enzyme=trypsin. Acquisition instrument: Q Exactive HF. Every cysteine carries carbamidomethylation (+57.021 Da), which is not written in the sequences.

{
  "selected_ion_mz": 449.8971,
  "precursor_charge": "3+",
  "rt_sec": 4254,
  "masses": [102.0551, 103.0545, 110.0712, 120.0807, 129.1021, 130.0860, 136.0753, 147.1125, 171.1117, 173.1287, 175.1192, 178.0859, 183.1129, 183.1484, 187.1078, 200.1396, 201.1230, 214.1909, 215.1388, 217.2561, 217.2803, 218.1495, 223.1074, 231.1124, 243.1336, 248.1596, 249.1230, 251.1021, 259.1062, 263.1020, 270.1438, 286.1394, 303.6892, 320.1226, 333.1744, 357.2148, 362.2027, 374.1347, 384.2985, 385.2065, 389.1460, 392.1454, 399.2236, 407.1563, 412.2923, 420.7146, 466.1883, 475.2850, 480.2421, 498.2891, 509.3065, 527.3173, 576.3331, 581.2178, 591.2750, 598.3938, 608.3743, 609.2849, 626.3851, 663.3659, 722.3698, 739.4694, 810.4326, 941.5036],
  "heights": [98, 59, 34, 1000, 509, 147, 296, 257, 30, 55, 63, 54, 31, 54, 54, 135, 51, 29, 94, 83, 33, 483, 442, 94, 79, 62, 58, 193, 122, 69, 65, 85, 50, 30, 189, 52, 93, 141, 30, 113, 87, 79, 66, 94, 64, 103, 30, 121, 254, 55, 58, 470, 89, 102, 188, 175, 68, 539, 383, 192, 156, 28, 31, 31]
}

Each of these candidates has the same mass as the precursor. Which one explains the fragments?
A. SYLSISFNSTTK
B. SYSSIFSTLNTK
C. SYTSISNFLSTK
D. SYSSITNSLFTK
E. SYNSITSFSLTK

Answer: B

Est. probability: 99%
Ion assignments: 147.1125 -> y(1), 248.1596 -> y(2), 362.2027 -> y(3), 475.2850 -> y(4), 576.3331 -> y(5), 663.3659 -> y(6), 810.4326 -> y(7), 251.1021 -> b(2), 129.1021 -> y(1)-H2O, 130.0860 -> y(1)-NH3, 320.1226 -> b(3)-H2O, 407.1563 -> b(4)-H2O, 223.1074 -> a(2), 120.0807 -> imm(F), 136.0753 -> imm(Y)
Probably mixed in: KLGLDVIEFDAK (3+), giving 218.1495 -> y(2), 333.1744 -> y(3), 412.2923 -> b(4), 480.2421 -> y(4), 527.3173 -> b(5), 609.2849 -> y(5), 626.3851 -> b(6), 722.3698 -> y(6), 739.4694 -> b(7)